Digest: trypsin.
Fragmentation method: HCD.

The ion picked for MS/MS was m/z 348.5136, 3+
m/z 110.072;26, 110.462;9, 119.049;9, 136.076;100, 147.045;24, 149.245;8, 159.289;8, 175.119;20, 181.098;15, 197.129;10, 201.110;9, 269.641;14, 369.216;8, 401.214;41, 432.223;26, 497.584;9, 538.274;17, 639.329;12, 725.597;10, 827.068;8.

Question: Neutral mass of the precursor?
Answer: Result 1042.519 Da; calc: (m/z − 1.00728) × 3.

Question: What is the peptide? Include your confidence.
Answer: YQITHPER
Confidence: near certain

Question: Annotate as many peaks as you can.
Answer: 175.119 = y1, 401.214 = y3, 201.110 = y3^2, 538.274 = y4, 269.641 = y4^2, 432.223 = y7-NH3^2, 110.072 = immonium H, 136.076 = immonium Y